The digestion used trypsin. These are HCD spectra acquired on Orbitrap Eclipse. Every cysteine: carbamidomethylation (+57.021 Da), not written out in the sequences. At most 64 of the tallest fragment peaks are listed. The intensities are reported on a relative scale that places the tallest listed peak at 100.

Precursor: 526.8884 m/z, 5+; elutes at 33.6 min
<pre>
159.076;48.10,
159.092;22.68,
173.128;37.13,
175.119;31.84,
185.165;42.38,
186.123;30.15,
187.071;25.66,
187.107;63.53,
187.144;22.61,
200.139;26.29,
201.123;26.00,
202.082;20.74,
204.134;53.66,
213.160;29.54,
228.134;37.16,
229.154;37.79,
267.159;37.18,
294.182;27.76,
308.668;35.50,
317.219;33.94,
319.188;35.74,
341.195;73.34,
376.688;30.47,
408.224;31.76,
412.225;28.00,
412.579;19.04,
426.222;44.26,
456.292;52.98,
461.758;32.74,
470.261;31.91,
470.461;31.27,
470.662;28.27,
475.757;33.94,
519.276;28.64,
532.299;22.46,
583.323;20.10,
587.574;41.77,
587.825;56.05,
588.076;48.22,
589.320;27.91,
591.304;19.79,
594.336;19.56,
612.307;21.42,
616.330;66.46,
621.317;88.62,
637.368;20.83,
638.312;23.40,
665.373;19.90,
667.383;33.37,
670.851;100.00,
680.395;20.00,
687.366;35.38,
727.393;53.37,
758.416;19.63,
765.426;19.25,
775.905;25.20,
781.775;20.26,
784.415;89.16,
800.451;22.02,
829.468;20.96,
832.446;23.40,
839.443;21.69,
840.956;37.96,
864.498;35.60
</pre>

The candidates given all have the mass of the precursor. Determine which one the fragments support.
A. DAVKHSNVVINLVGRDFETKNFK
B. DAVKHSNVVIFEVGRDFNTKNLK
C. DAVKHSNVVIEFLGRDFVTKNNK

Best fit: A
Matching b and y ions: 15 for A, 8 for B and 7 for C.

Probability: 99%
Explained peaks:
y2: 294.182
y3: 408.224
y5: 637.368
y5++: 319.188
y10++: 621.317
y11++: 670.851
y12++: 727.393
y13++: 784.415
y14++: 840.956
b2: 187.071
b7++: 376.688
b8++: 426.222
b9++: 475.757
b10++: 532.299
b11++: 589.320
y10-H2O++: 612.307
y13-NH3++: 775.905
y14-NH3++: 832.446
a2: 159.076